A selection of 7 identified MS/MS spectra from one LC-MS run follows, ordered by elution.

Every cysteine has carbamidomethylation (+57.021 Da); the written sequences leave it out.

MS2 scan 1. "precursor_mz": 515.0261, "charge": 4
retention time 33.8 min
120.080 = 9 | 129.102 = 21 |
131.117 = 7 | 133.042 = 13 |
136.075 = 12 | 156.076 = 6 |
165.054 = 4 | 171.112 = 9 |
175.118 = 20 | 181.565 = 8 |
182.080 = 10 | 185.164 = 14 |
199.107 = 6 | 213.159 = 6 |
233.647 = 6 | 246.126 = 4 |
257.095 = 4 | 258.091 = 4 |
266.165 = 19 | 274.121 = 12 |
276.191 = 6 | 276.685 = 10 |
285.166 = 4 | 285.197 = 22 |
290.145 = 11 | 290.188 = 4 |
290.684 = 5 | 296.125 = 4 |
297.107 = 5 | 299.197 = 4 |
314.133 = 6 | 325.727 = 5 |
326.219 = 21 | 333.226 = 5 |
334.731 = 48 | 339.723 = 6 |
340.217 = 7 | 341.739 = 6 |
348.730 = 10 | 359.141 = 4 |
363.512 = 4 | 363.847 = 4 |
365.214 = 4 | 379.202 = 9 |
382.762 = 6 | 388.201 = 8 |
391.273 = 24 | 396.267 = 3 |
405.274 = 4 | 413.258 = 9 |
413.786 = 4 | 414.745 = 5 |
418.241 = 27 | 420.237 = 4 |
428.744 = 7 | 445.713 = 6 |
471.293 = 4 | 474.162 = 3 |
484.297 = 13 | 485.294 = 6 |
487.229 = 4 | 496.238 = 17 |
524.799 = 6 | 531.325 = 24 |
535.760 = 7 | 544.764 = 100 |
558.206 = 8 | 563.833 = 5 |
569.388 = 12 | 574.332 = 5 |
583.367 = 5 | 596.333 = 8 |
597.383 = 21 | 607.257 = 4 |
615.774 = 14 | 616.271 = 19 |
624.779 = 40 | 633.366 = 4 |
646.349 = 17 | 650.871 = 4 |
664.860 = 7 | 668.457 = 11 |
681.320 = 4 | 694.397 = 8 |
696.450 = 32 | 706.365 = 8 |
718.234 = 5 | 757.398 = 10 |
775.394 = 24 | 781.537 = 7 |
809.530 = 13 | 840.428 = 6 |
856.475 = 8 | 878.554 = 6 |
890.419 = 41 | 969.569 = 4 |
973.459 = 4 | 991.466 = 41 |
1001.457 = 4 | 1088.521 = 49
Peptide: QRKAIVICPTDEDLKDR
Posterior probability: 95%
Lower-ranked matches: none close
Bond coverage: 15 of 16 | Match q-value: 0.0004
Marked peaks: 133.042 -> imm C(cam); 171.112 -> int(PT-CO); 175.118 -> y1; 185.164 -> int(IV-CO); 199.107 -> int(PT); 213.159 -> int(IV); 233.647 -> b4-H2O^2; 246.126 -> int(IC-CO); 258.091 -> int(CP); 266.165 -> y4^2; 274.121 -> int(IC); 285.166 -> b2; 290.145 -> y2; 290.188 -> b5-H2O^2; 290.684 -> b5-NH3^2; 296.125 -> int(PTD-H2O); 299.197 -> b5^2; 314.133 -> int(PTD); 339.723 -> b6-H2O^2; 340.217 -> b6-NH3^2; 348.730 -> b6^2; 359.141 -> int(CPT); 363.512 -> y9^3; 363.847 -> y9^3+i; 388.201 -> y6^2; 396.267 -> b7-H2O^2; 405.274 -> b7^2; 413.258 -> b3; 418.241 -> y3; 445.713 -> y7^2; 474.162 -> int(CPTD); 484.297 -> b4; 487.229 -> y8-H2O^2; 496.238 -> y8^2; 531.325 -> y4; 535.760 -> y9-H2O^2; 544.764 -> y9^2; 558.206 -> int(PTDED); 569.388 -> a5; 597.383 -> b5; 615.774 -> y10-H2O^2; 616.271 -> y10-NH3^2; 624.779 -> y10^2; 646.349 -> y5; 668.457 -> a6; 681.320 -> y11^2; 696.450 -> b6; 706.365 -> b12^2; 775.394 -> y6; 781.537 -> a7; 809.530 -> b7; 890.419 -> y7; 969.569 -> b8; 973.459 -> y8-H2O; 991.466 -> y8; 1088.521 -> y9

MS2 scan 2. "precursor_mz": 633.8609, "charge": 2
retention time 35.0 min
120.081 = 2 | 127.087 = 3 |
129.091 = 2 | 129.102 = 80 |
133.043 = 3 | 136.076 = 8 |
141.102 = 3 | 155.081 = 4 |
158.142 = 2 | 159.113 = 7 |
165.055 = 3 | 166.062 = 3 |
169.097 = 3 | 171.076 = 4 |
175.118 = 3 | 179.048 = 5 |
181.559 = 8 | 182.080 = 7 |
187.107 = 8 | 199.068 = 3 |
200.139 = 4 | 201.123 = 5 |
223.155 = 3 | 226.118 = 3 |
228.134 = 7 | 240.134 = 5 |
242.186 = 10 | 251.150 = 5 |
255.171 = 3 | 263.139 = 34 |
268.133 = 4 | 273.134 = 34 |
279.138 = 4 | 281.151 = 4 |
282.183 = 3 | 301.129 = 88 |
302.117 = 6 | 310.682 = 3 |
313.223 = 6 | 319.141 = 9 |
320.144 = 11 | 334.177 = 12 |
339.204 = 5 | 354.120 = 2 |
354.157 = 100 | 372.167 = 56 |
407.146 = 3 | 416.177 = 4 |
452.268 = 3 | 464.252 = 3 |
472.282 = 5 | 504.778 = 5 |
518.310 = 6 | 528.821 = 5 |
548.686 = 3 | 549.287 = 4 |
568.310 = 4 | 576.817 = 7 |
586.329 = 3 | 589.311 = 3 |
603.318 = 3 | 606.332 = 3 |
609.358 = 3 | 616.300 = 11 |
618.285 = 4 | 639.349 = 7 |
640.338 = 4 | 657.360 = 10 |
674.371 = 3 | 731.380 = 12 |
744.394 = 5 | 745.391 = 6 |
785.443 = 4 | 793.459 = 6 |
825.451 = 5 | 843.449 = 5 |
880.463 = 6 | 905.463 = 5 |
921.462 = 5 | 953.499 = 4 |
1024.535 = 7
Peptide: LKATNEKLSVY isolated at M+1
Posterior probability: 90%
Lower-ranked matches: none close
Bond coverage: 7 of 10 | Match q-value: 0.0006
Marked peaks: 136.076 -> imm Y; 182.080 -> y1; 242.186 -> b2; 263.139 -> y2-H2O; 281.151 -> y2; 313.223 -> b3; 568.310 -> y10-NH3^2; 576.817 -> y10^2; 609.358 -> y5; 639.349 -> b6-H2O; 640.338 -> b6-NH3; 657.360 -> b6; 785.443 -> b7; 953.499 -> y8; 1024.535 -> y9

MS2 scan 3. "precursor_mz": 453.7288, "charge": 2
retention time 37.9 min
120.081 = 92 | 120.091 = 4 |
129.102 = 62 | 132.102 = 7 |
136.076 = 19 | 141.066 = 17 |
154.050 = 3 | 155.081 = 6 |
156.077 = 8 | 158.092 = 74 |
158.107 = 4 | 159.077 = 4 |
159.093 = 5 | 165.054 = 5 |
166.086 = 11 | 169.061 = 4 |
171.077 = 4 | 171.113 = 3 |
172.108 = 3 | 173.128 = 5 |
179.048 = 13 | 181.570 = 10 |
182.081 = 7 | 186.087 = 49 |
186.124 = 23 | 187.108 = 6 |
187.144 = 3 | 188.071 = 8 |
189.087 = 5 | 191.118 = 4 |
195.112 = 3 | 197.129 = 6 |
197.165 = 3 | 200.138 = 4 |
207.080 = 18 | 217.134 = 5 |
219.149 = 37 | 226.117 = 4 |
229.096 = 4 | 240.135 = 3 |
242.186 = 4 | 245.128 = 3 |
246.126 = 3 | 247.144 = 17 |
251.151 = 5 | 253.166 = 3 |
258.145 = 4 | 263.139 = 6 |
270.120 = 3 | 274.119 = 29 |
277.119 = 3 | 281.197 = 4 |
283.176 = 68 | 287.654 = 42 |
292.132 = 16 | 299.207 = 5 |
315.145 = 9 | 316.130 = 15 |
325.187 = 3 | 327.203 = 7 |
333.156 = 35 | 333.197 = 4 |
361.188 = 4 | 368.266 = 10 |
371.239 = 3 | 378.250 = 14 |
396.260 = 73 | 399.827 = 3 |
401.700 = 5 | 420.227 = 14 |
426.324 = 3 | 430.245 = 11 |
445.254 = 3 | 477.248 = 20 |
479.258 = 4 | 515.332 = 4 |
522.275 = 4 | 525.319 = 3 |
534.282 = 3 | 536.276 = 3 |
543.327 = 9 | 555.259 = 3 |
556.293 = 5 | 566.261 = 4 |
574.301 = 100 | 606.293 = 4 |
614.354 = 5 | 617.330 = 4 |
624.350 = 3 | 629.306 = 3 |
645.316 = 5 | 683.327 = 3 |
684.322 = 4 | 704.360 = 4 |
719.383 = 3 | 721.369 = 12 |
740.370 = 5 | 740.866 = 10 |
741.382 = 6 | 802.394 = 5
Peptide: NAFPGKIC
Posterior probability: 99%
Lower-ranked matches: none close
Bond coverage: 6 of 7 | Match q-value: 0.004
Marked peaks: 120.081 -> imm F; 155.081 -> int(PG); 158.092 -> a2; 169.061 -> b2-NH3; 179.048 -> y1; 186.087 -> b2; 186.124 -> int(GK); 217.134 -> int(FP-CO); 242.186 -> int(KI); 245.128 -> int(FP); 283.176 -> int(PGK); 287.654 -> y5^2; 292.132 -> y2; 299.207 -> int(GKI); 315.145 -> b3-H2O; 316.130 -> b3-NH3; 333.156 -> b3; 361.188 -> y6^2; 396.260 -> int(PGKI); 420.227 -> y3; 430.245 -> int(FPGK); 477.248 -> y4; 574.301 -> y5; 721.369 -> y6

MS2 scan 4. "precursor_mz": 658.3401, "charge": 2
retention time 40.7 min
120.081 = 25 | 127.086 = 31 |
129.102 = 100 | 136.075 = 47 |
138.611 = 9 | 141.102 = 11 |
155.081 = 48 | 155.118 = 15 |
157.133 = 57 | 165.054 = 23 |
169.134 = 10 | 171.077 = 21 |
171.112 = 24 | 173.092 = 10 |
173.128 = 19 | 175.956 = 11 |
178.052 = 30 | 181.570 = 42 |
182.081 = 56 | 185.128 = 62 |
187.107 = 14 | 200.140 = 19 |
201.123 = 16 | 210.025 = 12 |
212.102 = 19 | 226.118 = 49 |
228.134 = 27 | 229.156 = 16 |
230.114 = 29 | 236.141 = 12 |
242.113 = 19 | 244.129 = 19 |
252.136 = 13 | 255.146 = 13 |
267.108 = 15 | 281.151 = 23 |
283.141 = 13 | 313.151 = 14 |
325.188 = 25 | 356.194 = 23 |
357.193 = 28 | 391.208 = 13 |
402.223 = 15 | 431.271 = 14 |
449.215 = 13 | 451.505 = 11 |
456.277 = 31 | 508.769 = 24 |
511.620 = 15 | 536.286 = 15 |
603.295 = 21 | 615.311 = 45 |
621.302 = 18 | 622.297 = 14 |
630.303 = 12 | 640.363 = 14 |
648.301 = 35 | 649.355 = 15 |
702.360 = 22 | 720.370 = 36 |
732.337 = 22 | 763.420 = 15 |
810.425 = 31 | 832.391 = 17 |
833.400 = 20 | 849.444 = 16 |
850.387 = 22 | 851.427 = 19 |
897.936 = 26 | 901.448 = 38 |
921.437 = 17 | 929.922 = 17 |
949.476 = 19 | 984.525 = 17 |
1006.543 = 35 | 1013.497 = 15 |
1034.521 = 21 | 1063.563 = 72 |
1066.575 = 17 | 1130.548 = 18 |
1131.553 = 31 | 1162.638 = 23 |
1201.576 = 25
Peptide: IATQGPVHETVY isolated at M+1
Posterior probability: 99%
Lower-ranked matches: none close
Bond coverage: 6 of 11 | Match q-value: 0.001
Marked peaks: 136.075 -> imm Y; 157.133 -> a2; 182.081 -> y1; 185.128 -> b2; 281.151 -> y2; 283.141 -> int(QGP); 391.208 -> int(GPVH); 508.769 -> b10-H2O^2; 648.301 -> y5; 649.355 -> b7-H2O; 901.448 -> y8; 1034.521 -> b10; 1130.548 -> y10; 1131.553 -> y10+i; 1201.576 -> y11

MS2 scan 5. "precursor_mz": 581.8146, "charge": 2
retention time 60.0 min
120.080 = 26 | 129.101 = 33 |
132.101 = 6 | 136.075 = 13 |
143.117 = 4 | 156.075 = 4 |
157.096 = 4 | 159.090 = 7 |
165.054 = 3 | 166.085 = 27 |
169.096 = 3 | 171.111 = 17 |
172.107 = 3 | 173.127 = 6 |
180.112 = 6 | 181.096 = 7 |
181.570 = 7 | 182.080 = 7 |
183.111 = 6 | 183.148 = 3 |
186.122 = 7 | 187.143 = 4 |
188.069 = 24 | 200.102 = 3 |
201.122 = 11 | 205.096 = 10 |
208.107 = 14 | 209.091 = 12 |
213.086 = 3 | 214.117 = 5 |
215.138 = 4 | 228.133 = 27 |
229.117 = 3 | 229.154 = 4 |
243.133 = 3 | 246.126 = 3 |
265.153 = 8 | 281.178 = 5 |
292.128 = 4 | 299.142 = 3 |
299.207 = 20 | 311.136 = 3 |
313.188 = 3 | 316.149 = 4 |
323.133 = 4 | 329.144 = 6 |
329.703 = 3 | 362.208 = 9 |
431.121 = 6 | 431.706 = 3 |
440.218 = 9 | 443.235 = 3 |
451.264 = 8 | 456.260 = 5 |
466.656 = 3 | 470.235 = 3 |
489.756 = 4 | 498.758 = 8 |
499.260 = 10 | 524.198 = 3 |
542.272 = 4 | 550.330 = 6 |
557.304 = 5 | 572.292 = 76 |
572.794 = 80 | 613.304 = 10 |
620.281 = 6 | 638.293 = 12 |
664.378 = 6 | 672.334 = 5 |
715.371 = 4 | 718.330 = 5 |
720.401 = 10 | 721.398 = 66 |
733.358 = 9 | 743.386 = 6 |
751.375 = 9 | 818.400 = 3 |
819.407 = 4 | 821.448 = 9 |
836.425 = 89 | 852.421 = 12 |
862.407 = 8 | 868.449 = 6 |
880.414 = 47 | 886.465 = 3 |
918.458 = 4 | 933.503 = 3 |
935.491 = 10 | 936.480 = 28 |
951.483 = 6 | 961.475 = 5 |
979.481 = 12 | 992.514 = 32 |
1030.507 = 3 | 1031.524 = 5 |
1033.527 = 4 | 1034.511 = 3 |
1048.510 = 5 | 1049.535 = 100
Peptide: IGGVDGNVRLY
Posterior probability: 99%
Lower-ranked matches: none close
Bond coverage: 10 of 10 | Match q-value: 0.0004
Marked peaks: 136.075 -> imm Y; 143.117 -> a2; 171.111 -> b2; 182.080 -> y1; 214.117 -> int(GGV); 228.133 -> b3; 329.144 -> int(GGVD); 451.264 -> y3; 499.260 -> b6; 550.330 -> y4; 613.304 -> b7; 664.378 -> y5; 721.398 -> y6; 818.400 -> y7-H2O; 819.407 -> y7-NH3; 836.425 -> y7; 868.449 -> b9; 918.458 -> y8-NH3; 935.491 -> y8; 992.514 -> y9; 1031.524 -> y10-H2O; 1049.535 -> y10

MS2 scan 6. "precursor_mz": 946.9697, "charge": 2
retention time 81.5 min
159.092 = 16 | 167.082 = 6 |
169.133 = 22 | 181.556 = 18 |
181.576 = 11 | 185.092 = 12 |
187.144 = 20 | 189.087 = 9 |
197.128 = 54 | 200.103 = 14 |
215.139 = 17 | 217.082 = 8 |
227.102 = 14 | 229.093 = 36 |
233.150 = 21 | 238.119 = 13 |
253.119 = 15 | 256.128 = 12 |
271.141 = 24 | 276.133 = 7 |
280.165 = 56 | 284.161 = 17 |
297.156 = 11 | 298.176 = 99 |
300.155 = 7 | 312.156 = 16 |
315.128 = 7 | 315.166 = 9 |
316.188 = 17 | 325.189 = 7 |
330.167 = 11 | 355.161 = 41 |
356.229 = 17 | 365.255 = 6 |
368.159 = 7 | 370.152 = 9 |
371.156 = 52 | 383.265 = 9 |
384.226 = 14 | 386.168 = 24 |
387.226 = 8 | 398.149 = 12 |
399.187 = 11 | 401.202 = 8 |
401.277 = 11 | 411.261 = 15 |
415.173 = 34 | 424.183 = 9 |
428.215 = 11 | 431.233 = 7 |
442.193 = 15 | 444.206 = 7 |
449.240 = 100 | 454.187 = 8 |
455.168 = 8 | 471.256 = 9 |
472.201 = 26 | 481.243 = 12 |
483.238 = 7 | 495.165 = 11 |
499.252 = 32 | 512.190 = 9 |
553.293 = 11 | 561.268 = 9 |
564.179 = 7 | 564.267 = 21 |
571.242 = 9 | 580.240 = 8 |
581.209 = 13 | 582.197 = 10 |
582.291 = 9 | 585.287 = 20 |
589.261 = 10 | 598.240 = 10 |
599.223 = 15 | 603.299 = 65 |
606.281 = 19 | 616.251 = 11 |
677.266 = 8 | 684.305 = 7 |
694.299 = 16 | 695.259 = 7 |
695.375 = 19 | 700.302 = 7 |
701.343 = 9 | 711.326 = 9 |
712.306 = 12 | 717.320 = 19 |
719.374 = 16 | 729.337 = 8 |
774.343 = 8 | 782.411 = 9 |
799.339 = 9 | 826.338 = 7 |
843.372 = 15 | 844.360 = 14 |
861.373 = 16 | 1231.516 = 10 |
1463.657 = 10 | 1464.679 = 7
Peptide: LTTIPEQSFQGSPSADTL isolated at M+1
Posterior probability: 90%
Lower-ranked matches: none close
Bond coverage: 5 of 17 | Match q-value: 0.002
Marked peaks: 187.144 -> a2; 197.128 -> b2-H2O; 215.139 -> b2; 233.150 -> y2; 238.119 -> int(PSA-H2O); 256.128 -> int(PSA); 298.176 -> b3-H2O; 316.188 -> b3; 330.167 -> y3-H2O; 355.161 -> int(PEQ); 371.156 -> int(PSAD); 401.202 -> y4-H2O; 411.261 -> b4-H2O; 442.193 -> int(PEQS); 472.201 -> int(PSADT); 585.287 -> y6-H2O; 589.261 -> int(PEQSF); 603.299 -> y6; 717.320 -> int(PEQSFQ); 729.337 -> y8-H2O; 1463.657 -> y14

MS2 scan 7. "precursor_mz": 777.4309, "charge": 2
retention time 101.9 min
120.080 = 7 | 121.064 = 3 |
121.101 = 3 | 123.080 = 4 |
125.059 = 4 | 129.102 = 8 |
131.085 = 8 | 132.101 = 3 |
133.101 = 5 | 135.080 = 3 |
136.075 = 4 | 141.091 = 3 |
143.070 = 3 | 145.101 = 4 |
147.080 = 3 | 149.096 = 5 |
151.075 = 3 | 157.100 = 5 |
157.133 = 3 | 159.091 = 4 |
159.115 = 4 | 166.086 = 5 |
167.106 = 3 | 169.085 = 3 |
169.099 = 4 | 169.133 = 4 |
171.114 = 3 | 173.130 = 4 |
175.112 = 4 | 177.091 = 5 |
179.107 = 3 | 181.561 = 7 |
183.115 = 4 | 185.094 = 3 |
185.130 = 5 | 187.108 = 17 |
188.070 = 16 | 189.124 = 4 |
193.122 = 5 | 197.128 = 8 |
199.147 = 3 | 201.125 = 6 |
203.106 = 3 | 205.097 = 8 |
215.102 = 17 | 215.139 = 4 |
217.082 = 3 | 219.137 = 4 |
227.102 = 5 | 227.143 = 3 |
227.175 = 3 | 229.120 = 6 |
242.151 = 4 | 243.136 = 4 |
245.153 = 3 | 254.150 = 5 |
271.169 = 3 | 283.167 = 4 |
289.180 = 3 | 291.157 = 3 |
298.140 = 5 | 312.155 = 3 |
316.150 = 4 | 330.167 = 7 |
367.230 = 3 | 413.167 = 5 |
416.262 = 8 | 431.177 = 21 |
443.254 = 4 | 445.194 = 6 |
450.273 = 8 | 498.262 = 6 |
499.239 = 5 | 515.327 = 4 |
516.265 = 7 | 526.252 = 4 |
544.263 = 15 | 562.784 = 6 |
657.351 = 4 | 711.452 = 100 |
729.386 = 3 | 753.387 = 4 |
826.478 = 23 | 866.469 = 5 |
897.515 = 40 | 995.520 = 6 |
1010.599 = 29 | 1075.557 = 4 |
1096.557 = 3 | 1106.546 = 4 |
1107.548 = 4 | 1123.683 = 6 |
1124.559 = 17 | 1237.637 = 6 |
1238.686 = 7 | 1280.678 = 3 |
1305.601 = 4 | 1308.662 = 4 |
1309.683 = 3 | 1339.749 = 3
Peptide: DVTDLLADPVVRIQ
Posterior probability: 99%
Lower-ranked matches: none close
Bond coverage: 9 of 13 | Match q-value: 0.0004
Marked peaks: 157.133 -> int(LA-CO); 169.133 -> int(PV-CO); 173.130 -> int(VT-CO); 185.130 -> int(LA); 187.108 -> a2; 197.128 -> int(PV); 201.125 -> int(VT); 215.102 -> b2; 217.082 -> int(TD); 227.175 -> int(LL); 229.120 -> int(DL); 242.151 -> y2-H2O; 243.136 -> y2-NH3; 298.140 -> b3-H2O; 312.155 -> int(DPV); 316.150 -> b3; 330.167 -> int(TDL); 413.167 -> b4-H2O; 416.262 -> y3; 431.177 -> b4; 515.327 -> y4; 516.265 -> a5; 526.252 -> b5-H2O; 544.263 -> b5; 657.351 -> b6; 711.452 -> y6; 826.478 -> y7; 897.515 -> y8; 1010.599 -> y9; 1123.683 -> y10; 1339.749 -> y12

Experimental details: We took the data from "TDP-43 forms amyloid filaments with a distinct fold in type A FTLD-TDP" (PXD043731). The biological material was derived from Homo sapiens. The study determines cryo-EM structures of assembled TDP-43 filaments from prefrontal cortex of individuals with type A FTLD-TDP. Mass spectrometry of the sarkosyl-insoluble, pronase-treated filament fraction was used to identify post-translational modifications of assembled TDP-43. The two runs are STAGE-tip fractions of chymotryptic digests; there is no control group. Sarkosyl-insoluble, pronase-treated TDP-43 filaments dissolved in HFIP, reduced, alkylated, chymotrypsin-digested, STAGE-tip fractionated; nanoLC C18 (HSS T3) on Orbitrap Eclipse, DDA HCD MS2. Proteins were cut into peptides with chymotrypsin. Fragmentation: HCD; instrument: Orbitrap Eclipse.